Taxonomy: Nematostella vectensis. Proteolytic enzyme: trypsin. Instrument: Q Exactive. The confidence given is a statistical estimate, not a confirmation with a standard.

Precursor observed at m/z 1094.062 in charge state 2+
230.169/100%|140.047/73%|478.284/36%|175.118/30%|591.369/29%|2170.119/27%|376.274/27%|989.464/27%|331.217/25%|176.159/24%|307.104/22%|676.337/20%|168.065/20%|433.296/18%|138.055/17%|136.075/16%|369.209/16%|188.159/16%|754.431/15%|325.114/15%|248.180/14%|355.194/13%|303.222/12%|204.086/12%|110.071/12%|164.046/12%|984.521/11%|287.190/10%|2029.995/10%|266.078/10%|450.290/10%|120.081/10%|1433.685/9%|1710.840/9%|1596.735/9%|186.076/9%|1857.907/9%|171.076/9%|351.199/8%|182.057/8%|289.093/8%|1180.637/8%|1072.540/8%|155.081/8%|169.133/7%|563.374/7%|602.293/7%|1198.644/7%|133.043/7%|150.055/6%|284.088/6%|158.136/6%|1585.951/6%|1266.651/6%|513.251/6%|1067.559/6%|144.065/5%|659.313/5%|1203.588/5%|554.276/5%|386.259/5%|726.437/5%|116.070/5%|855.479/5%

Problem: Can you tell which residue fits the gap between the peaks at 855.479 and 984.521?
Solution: It works out to 129.042, which fits glutamate (E) (residue mass 129.043).

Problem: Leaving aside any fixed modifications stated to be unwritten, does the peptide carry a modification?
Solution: Yes. To report: a TMT 6/10/11-plex tag on the N-terminus.

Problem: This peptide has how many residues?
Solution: 17 residues.

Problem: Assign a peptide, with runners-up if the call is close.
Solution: (tmt)-TFLYTETIPSEGPPSYR
Match probability: 99%

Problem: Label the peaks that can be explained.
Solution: imm(F) at 120.081, imm(Y) at 136.075, y1 at 175.118, cleaved tag at 230.169, a1 at 303.222, b1 at 331.217, a2 at 450.290, b2 at 478.284, a3 at 563.374, b3 at 591.369, y6-NH3 at 659.313, y6 at 676.337, a4 at 726.437, b4 at 754.431, b5 at 855.479, b6 at 984.521, y9 at 989.464, b7-H2O at 1067.559, b8-H2O at 1180.637, b8 at 1198.644, y11 at 1203.588, y13 at 1433.685, y14 at 1596.735

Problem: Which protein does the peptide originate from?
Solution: RAB6A-GEF complex partner protein 2 (NEMVEDRAFT_v1g136515, A7SX95), residues 113 to 129.

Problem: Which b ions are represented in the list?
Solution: b1, b2, b3, b4, b5, b6 and b8.

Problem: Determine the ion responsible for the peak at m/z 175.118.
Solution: What appears at m/z 175.118 is y1, namely the last residue (R), charge 1+.